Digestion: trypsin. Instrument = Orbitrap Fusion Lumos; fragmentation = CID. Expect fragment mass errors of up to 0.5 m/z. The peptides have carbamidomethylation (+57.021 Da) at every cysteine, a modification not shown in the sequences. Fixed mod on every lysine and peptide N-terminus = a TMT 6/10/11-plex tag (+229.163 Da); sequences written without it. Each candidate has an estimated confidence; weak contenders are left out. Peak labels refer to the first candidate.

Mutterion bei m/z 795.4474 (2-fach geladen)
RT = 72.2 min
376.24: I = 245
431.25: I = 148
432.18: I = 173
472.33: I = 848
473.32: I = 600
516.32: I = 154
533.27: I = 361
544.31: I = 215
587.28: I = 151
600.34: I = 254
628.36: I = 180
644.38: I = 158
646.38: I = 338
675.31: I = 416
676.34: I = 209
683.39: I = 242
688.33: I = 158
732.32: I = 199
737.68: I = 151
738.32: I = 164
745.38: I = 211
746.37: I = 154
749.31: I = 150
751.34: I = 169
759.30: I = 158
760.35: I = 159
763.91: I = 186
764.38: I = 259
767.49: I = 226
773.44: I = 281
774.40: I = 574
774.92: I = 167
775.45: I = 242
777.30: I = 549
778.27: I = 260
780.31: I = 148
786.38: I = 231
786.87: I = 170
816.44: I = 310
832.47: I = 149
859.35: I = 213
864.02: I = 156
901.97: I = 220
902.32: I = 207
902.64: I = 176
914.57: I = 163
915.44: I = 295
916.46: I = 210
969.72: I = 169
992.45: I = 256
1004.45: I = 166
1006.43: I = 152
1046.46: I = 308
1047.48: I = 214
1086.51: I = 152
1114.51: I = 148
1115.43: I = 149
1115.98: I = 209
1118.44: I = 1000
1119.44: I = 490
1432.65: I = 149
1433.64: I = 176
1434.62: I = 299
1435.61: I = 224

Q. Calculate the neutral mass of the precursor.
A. 1588.880 Da [(m/z − 1.00728) × 2].

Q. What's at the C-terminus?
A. R, that is, arginine.

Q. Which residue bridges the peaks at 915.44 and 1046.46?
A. With a residue mass of 131.04, methionine (M) matches the gap of 131.02.

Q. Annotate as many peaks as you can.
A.
  472.33 y4
  587.28 y5
  644.38 y6
  745.38 y7
  816.44 y8
  915.44 y9
  1046.46 y10
  431.25 b2
  544.31 b3
  675.31 b4
  774.40 b5
  1118.44 b9
  516.32 a3
  786.38 precursor-H2O 2+
  676.34 b4 isotope
  916.46 y9 isotope
  1047.48 y10 isotope
  1119.44 b9 isotope

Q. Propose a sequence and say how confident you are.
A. SNLMVATGDLAIR (very high)

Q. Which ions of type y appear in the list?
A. y4, y5, y6, y7, y8, y9 and y10.

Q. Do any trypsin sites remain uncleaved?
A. There are none.

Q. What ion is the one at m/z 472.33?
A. m/z: 472.33 | Ion: y4 | Description: the last 4 residues (LAIR), charge 1+

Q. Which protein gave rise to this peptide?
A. Condensin complex subunit 1 (NCAPD2, Q15021, Homo sapiens), residues 1073 to 1085.